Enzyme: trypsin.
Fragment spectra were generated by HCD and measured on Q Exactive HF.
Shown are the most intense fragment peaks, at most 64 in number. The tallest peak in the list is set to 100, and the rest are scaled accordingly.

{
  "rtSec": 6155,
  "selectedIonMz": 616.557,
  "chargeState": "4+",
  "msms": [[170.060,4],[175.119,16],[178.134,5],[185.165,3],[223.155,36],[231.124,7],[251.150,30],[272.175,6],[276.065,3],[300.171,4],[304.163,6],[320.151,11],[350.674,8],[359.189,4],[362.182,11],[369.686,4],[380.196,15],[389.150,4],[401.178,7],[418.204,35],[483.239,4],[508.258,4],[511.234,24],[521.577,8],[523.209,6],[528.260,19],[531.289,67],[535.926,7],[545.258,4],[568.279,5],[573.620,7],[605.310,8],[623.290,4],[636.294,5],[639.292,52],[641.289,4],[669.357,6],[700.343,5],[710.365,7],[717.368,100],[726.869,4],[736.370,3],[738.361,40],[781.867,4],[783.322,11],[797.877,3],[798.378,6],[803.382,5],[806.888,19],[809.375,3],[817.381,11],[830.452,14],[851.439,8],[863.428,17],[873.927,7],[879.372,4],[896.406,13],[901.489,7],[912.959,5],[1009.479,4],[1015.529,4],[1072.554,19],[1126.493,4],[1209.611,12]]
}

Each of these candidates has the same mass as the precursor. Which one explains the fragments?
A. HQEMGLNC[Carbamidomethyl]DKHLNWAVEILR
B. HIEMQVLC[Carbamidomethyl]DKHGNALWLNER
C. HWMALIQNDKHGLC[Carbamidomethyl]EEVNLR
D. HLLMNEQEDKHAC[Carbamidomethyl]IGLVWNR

B, sequence HIEMQVLC[Carbamidomethyl]DKHGNALWLNER.

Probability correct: 0.99
Matched peaks: 175.119 y1, 223.155 a2, 251.150 b2, 272.175 int(LW-CO), 276.065 int(C[Carbamidomethyl]D), 300.171 int(LW), 304.163 y2, 320.151 b5^2, 350.674 y5-NH3^2, 359.189 y5^2, 362.182 b3-H2O, 369.686 b6^2, 380.196 b3, 389.150 int(EMQ), 401.178 y3-NH3, 418.204 y3, 483.239 a4, 511.234 b4, 521.577 b13^3, 531.289 y4, 545.258 b14^3, 605.310 y10^2, 639.292 b5, 669.357 y11^2, 700.343 y5-NH3, 710.365 a6, 717.368 y5, 726.869 y12^2, 738.361 b6, 781.867 b13^2, 797.877 y13-H2O^2, 798.378 y13-NH3^2, 806.888 y13^2, 817.381 b14^2, 830.452 y6, 851.439 b7, 863.428 y14^2, 873.927 b15^2, 901.489 y7, 912.959 y15^2, 1015.529 y8, 1072.554 y9, 1126.493 b9, 1209.611 y10